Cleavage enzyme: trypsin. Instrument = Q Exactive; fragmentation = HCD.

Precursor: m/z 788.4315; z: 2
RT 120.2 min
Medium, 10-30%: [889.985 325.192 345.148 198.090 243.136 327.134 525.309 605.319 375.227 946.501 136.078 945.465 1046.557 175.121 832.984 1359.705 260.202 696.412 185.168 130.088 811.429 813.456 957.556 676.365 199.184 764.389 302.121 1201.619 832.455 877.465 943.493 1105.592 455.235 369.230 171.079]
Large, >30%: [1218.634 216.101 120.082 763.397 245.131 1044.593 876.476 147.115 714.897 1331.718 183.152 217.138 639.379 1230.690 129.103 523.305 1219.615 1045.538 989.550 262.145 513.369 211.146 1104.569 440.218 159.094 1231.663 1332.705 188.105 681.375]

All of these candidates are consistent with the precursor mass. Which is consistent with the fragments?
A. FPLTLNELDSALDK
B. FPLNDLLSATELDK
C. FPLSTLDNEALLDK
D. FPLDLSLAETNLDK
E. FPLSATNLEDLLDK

B: FPLNDLLSATELDK. In terms of matched b and y ions, the counts are 8 for A, 13 for B, 8 for C, 8 for D and 8 for E.

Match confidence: 99%
Ions assigned:
m/z 120.08: Imm-F
m/z 129.10: y1-18
m/z 130.09: y1-17
m/z 147.12: y1
m/z 217.14: a2
m/z 245.13: b2
m/z 262.15: y2
m/z 325.19: PLN internal
m/z 375.23: y3
m/z 440.22: PLND internal
m/z 455.24: b4-17
m/z 605.32: y5
m/z 676.37: y6
m/z 714.90: y13^2
m/z 763.40: y7
m/z 813.46: b7
m/z 876.48: y8
m/z 989.55: y9
m/z 1201.62: b11
m/z 1218.63: y11
m/z 1331.72: y12